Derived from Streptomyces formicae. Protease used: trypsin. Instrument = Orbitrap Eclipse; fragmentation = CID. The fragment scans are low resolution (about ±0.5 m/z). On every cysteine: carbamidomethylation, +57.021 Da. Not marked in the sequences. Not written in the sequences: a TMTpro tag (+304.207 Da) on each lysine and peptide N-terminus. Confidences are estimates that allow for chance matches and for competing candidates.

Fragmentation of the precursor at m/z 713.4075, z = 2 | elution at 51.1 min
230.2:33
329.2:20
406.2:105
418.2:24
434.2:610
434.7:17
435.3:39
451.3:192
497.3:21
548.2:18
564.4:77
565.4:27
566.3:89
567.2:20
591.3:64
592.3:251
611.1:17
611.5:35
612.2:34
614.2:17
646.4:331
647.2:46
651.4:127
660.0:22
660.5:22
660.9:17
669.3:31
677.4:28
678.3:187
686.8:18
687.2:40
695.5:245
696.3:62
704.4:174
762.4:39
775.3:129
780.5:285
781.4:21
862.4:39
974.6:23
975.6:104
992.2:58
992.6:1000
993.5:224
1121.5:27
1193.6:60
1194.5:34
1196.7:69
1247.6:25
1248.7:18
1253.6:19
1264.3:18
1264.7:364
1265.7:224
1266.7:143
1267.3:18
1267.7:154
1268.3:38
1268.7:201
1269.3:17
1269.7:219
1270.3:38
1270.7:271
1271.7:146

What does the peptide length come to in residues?
Residues: 7.

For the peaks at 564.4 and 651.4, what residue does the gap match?
The residue matching the gap of 87.0 is serine (S), residue mass 87.0.

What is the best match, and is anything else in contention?
EPDESLK [0.99]

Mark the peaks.
| m/z | ion |
|---|---|
| 992.6 | y6 |
| 434.2 | b1 |
| 646.4 | b3 |
| 780.5 | y4 |
| 993.5 | y6 13C |
| 451.3 | y1 |
| 704.4 | precursor-H2O++ |
| 775.3 | b4 |
| 651.4 | y3 |
| 406.2 | a1 |
| 975.6 | b6 |
| 564.4 | y2 |
| 647.2 | b3 13C |
| 862.4 | b5 |
| 762.4 | y4-H2O |
| 565.4 | y2 13C |
| 974.6 | y6-H2O |
| 781.4 | y4 13C |

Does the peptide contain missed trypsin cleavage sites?
Zero.

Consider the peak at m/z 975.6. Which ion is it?
The ion at m/z 975.6 is b6, corresponding to the first 6 residues (EPDESL), charge 1+.

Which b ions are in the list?
b1, b3, b4, b5 and b6.

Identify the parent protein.
Putative secreted protein (KY5_0310c, A0A291Q1F6), residues 898 to 904.